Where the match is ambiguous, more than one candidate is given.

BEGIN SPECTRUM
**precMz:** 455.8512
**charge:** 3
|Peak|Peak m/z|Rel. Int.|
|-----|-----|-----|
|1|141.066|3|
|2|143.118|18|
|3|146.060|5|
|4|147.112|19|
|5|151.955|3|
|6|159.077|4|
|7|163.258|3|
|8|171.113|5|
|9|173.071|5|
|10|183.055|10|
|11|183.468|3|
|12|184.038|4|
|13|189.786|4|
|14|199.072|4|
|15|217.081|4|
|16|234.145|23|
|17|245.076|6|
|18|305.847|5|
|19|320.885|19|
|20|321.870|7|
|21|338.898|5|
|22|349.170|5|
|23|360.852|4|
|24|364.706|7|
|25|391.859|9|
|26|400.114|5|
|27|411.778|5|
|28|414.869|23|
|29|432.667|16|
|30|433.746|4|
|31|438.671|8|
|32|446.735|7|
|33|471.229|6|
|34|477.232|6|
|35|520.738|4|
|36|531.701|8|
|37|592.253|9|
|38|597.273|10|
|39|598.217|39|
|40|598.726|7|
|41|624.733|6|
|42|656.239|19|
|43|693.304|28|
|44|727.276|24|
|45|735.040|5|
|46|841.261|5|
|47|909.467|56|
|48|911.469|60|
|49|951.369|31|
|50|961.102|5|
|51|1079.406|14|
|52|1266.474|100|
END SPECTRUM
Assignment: VYGTCFCDQACR
Confidence: probable
Mods: none | Formula: C56H84N16O18S3 | Calculated mass: 1364.5312 Da | Bonds covered: 4 of 11 | Protein match: Somatomedin-B and thrombospondin type-1 domain-containing protein (SBSPON, Q8IVN8) | Residues: 46-57 | Species: Homo sapiens | Observed mass: 1364.532 Da | Order taken from the database: Y2-C7, A10-R12
Peak identities: 1266.474 y11; 592.253 y5; 477.232 y4; 624.733 y11-H2O^2; 349.170 y3

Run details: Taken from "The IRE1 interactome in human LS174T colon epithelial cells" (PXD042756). The specimen is from Homo sapiens. Experimental condition: strain: LS174T; material: colon epithelial cell line. Cleaved with trypsin. These spectra were measured on Q Exactive. These are deconvoluted peaks, so an ion of higher charge, the precursor included, can appear at its 1+ m/z.